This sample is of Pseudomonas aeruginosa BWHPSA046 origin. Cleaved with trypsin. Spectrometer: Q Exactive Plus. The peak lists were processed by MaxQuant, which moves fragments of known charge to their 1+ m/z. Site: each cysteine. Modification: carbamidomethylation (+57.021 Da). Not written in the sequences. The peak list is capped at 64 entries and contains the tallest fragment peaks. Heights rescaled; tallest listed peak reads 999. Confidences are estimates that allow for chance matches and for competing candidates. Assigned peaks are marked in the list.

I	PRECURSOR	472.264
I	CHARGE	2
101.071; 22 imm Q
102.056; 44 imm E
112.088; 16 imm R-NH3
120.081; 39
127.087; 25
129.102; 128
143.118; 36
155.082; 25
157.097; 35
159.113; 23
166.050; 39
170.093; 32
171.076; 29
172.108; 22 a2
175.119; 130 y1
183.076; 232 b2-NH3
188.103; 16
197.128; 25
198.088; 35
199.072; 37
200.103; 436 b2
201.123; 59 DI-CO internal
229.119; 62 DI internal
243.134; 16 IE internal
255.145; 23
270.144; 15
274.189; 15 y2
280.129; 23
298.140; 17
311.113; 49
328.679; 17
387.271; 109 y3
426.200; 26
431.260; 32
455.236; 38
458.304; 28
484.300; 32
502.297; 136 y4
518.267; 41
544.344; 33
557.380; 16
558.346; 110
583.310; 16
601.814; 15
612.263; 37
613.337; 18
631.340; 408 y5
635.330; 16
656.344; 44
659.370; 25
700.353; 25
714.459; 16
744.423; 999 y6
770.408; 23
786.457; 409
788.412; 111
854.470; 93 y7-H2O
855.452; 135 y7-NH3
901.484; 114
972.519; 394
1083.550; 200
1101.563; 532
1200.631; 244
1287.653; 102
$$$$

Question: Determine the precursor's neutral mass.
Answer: Taking the proton mass 1.00728 off the m/z and then multiplying by 2 gives 942.513 Da.

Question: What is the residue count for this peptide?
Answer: 8 amino acid residues.

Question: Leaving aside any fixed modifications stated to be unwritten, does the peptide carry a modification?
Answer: No, nothing to report.

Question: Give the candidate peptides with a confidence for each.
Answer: AQIEDIVR (prob. 99%)

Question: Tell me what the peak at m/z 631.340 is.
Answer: m/z 631.340 corresponds to y5, i.e. the last 5 residues (EDIVR), charge 1+.

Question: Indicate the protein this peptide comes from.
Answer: AAA family protein disaggregase ClpG (clpG, A0A643J3J3), residues 797 to 804; it is shared, with other genes numbering 4.

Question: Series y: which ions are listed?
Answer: y1, y2, y3, y4, y5 and y6.